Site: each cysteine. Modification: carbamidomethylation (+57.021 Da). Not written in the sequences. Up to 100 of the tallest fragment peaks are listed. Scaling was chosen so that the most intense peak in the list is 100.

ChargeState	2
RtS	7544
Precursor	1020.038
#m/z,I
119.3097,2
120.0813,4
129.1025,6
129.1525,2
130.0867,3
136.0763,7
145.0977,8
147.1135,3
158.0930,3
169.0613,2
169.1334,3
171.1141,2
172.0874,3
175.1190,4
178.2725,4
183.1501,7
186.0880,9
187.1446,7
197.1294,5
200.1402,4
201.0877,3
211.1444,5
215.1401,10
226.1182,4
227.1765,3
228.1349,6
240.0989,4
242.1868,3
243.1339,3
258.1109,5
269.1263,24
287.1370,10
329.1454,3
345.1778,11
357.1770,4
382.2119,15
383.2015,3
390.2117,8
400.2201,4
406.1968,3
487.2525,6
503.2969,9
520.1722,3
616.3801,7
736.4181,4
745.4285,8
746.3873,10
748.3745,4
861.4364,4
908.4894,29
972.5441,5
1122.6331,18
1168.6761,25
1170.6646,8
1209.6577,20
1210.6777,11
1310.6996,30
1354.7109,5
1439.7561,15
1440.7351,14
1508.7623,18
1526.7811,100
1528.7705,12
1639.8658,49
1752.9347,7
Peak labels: 136.0763 -> imm Y, 158.0930 -> a2, 169.0613 -> b2-NH3, 175.1190 -> y1, 186.0880 -> b2, 187.1446 -> int(TL-CO), 197.1294 -> int(TL-H2O), 215.1401 -> int(TL), 227.1765 -> int(LL), 243.1339 -> int(EL), 269.1263 -> b3-H2O, 287.1370 -> b3, 382.2119 -> b4-H2O, 383.2015 -> b4-NH3, 390.2117 -> y3, 400.2201 -> b4, 406.1968 -> int(IYE), 503.2969 -> y4, 616.3801 -> y5, 745.4285 -> y6, 908.4894 -> y7, 1122.6331 -> y9, 1209.6577 -> y10, 1310.6996 -> y11, 1439.7561 -> y12, 1508.7623 -> y13-H2O, 1526.7811 -> y13, 1639.8658 -> y14, 1752.9347 -> y15
Interpretation: NATLLSETSTIYELITNR
Conf.: secure
Runners-up: none found
Modifications: none
Formula: C88H147N23O32
Monoisotopic mass: 2038.0582 Da
Share of listed intensity explained: 67%
Protein: 2-succinyl-5-enolpyruvyl-6-hydroxy-3-cyclohexene-1-carboxylate synthase (menD, Q99V50)
Location: 518-535
Taxon: Staphylococcus aureus
Measured neutral mass: 2038.061 Da

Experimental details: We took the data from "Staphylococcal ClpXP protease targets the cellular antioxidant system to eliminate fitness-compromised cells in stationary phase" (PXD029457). Species sampled: Staphylococcus aureus. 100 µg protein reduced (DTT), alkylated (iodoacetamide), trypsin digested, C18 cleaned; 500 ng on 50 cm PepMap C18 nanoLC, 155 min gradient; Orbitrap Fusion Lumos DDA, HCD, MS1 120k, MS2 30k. Protein cleavage by trypsin. Mass spectrometer: Orbitrap Fusion Lumos.